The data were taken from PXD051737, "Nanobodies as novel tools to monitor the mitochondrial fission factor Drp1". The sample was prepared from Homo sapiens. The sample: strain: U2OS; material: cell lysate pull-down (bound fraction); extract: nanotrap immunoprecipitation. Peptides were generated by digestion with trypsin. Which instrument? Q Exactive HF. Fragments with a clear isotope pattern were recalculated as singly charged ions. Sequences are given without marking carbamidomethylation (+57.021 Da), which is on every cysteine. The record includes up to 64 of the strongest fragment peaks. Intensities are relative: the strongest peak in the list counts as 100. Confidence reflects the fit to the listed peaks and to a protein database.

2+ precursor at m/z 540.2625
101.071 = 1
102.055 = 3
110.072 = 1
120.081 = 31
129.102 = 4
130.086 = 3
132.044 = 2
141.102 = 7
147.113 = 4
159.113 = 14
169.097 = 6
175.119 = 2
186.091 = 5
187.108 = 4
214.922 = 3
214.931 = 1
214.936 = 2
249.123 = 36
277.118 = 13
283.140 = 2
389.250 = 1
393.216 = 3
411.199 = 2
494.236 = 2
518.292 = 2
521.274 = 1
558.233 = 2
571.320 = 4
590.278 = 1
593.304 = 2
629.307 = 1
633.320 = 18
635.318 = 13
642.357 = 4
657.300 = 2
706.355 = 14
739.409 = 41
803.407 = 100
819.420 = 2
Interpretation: FEPANQM[Oxidation]VK
Assignment confidence: firm
Runners-up: -
PTMs: oxidation on M7
Chemical formula: C47H74N12O15S
Share of listed intensity explained: 83%
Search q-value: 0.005
Observed mass: 1078.510 Da
Explained peaks: y7 = 803.407, y7-CH4SO = 739.409, a2 = 249.123, immonium F = 120.081, y6 = 706.355, b2 = 277.118, y5 = 635.318, internal-PA-CO = 141.102, internal-PA = 169.097, y5-CH4SO = 571.320, y1 = 147.113, y1-H2O = 129.102, y6-CH4SO = 642.357, immonium E = 102.055, y1-NH3 = 130.086, y3 = 393.216, internal-PANQM[Oxidation]V = 657.300, internal-PAN = 283.140, internal-PANQ = 411.199, internal-PANQM[Oxidation] = 558.233, immonium Q = 101.071, y4 = 521.274